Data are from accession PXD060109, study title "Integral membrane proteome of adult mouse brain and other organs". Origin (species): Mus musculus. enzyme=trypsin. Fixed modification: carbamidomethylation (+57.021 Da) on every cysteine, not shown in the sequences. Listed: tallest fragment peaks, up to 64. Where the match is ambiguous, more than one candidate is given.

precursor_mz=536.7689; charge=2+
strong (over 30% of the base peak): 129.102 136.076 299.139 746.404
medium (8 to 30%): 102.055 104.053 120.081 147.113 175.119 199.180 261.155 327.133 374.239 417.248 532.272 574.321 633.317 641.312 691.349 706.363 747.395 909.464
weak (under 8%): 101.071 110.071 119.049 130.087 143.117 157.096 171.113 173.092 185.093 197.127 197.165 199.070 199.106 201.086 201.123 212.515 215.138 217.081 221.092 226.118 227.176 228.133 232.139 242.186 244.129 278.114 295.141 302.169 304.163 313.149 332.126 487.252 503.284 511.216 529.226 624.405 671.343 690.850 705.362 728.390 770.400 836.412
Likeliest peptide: YYLTDIER
How sure: near certain, 99%
Molecular formula: C49H73N11O16
Theoretical neutral mass: 1071.5237 Da
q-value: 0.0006
Source protein: Guanine nucleotide-binding protein subunit alpha-14 (Gna14, P30677)
Protein's organism: Mus musculus
Measured neutral mass: 1071.523 Da
Order not shown by the fragments: none
Explained peaks: imm(E) 102.06; imm(Y) 136.08; y1 175.12; internal-LT-H2O 197.13; internal-TD-H2O 199.07; internal-LT 215.14; internal-TD 217.08; a2 299.14; y2 304.16; b2 327.13; y3 417.25; y4 532.27; y5 633.32; y6-H2O 728.39; y6 746.40; y7 909.46
Probably mixed in: KLPSQSEMMAEINK/3 at m/z 535.94, with y1 147.11; b2 242.19; y2 261.16; y3 374.24; y4 503.28; y5 574.32; y6 705.36; b7 770.40